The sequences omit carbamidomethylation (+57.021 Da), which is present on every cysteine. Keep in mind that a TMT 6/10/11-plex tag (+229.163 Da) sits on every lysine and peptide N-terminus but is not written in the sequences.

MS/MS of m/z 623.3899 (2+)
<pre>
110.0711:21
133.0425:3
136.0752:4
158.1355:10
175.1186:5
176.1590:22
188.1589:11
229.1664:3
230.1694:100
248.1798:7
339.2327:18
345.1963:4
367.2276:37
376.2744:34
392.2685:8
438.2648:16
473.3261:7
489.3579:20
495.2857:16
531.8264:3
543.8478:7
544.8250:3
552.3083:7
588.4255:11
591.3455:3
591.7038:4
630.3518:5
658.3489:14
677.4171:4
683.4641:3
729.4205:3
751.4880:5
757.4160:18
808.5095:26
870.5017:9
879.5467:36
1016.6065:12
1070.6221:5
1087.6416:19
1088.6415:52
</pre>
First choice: HAGYVIK
Chance of being right: 99%
Modified residues: only the fixed ones
Theoretical neutral mass: 1244.7647 Da
Cleavages seen: 6 of 6
Protein match: Probable glutamine--tRNA ligase (NEMVEDRAFT_v1g167786, A7S8N2)
Interpreted peaks:
- 110.0711: imm. H
- 136.0752: imm. Y
- 230.1694: tag ion
- 339.2327: a1
- 367.2276: b1
- 376.2744: y1
- 438.2648: b2
- 489.3579: y2
- 495.2857: b3
- 588.4255: y3
- 630.3518: a4
- 658.3489: b4
- 729.4205: a5
- 751.4880: y4
- 757.4160: b5
- 808.5095: y5
- 870.5017: b6
- 879.5467: y6

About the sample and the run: The analysed material came from Nematostella vectensis. Recorded for this sample: material: decellularized mesoglea (extracellular matrix). Enzyme used for proteolysis: trypsin. Instrument for these spectra: Q Exactive.